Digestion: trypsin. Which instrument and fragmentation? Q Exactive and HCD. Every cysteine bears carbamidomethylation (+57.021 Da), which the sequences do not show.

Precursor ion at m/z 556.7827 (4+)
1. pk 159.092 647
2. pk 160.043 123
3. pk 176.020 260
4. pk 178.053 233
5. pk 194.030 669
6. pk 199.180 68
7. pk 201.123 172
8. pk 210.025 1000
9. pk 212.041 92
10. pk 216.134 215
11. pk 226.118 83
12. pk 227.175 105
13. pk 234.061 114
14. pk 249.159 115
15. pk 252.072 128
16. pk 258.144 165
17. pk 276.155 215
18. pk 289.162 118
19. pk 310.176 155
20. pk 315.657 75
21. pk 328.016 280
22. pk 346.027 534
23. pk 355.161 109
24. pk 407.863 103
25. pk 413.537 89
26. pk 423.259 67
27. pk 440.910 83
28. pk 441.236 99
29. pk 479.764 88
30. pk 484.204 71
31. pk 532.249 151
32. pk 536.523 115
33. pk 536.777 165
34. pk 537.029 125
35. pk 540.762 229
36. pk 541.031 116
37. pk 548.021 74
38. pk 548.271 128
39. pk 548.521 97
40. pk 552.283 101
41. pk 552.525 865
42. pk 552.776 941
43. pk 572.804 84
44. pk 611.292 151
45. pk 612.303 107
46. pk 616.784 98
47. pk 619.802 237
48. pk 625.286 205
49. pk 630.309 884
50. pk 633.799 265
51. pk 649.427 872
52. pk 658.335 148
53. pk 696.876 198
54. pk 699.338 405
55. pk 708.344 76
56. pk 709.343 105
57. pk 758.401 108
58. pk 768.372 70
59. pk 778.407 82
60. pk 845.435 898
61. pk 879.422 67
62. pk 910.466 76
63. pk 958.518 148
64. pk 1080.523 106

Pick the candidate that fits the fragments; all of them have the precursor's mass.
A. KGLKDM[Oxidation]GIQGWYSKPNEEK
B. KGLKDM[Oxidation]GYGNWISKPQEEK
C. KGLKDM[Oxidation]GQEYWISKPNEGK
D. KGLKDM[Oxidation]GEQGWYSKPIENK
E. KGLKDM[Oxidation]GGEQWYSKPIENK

B (KGLKDM[Oxidation]GYGNWISKPQEEK). b and y ions that find a matching peak: 4 for A, 15 for B, 2 for C, 3 for D and 3 for E.

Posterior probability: 0.99
Peak identities: 552.776: precursor-NH3^4+ isotope; 845.435: y7; 630.309: y5; 552.525: precursor-NH3^4+; 159.092: immonium W; 699.338: y18^3+; 633.799: b11^2+; 540.762: b10^2+; 216.134: internal-SK; 276.155: y2; 625.286: b11-NH3^2+; 201.123: internal-IS; 258.144: y2-H2O; 532.249: b10-NH3^2+; 658.335: y11^2+; 958.518: y8; 355.161: internal-PQE; 758.401: y6; 612.303: y5-H2O; 1080.523: b10; 552.283: precursor-H2O^4+; 479.764: y8^2+; 572.804: y9^2+; 226.118: internal-PQ; 910.466: b16^2+; 315.657: y5^2+; 484.204: internal-PQEE; 768.372: y13^2+